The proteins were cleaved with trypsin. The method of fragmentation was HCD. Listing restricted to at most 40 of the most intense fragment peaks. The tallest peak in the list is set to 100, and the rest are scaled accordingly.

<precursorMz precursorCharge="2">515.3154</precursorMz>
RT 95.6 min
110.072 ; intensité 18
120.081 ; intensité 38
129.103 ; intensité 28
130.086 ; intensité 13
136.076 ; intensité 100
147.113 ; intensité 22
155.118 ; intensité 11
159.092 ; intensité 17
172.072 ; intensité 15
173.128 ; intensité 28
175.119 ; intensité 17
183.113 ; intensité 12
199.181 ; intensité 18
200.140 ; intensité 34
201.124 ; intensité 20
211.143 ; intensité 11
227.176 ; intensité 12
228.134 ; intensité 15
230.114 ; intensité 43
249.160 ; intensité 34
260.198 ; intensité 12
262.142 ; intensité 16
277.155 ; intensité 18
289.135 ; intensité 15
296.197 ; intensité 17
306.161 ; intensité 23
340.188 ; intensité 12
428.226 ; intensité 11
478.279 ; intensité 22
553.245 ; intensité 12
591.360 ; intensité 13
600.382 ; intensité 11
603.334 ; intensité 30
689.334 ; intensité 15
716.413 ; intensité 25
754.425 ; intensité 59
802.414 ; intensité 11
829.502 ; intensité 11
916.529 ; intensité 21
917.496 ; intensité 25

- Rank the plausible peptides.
  1) LSLLLVEDK [99%]

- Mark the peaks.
  147.113 [y1], 262.142 [y2], 603.334 [y5], 716.413 [y6], 829.502 [y7], 916.529 [y8], 201.124 [b2], 129.103 [y1-H2O], 130.086 [y1-NH3], 183.113 [b2-H2O], 296.197 [b3-H2O], 173.128 [a2]